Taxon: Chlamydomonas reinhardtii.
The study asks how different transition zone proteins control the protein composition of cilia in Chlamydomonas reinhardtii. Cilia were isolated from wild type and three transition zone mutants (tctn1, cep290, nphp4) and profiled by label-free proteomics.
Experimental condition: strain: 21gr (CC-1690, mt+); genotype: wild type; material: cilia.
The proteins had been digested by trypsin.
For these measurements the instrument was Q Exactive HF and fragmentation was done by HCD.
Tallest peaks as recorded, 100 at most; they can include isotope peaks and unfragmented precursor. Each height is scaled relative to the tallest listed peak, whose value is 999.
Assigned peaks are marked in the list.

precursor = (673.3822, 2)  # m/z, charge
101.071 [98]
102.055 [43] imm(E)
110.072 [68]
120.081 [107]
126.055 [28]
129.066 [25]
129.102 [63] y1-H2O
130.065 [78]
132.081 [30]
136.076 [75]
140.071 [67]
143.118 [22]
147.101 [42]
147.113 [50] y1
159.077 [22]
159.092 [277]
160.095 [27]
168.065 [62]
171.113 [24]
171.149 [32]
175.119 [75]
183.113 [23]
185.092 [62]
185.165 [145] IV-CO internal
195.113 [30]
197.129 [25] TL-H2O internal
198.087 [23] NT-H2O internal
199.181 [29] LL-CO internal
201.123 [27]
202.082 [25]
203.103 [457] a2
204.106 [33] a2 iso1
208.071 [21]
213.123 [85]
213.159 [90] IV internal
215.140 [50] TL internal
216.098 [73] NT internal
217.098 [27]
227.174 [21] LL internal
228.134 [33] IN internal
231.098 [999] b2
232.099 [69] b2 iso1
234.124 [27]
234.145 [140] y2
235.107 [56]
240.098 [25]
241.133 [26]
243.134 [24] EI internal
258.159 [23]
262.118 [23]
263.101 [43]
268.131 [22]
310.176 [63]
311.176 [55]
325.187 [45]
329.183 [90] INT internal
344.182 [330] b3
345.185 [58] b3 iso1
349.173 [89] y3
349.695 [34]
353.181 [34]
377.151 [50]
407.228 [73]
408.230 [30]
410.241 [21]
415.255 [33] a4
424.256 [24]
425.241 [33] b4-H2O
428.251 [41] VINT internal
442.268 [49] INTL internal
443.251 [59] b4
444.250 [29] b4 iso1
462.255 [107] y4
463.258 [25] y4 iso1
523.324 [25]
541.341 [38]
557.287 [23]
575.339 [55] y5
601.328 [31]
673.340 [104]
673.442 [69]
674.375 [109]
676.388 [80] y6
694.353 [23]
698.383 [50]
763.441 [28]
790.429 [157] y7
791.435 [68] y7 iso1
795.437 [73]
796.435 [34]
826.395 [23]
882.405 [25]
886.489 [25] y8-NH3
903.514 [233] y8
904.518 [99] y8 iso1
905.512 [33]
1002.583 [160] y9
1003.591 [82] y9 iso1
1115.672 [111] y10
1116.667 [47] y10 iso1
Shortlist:
1) TEIVINTLLDSK (prob. 0.99)
PTMs: none
Elemental formula: C59H104N14O21
Calculated mass: 1344.7500 Da
Precursor mass error: -0.1 ppm
Intensity explained: 61%
Backbone bonds with an ion: 10 of 11
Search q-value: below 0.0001
Stretches of unproven order: T1-E2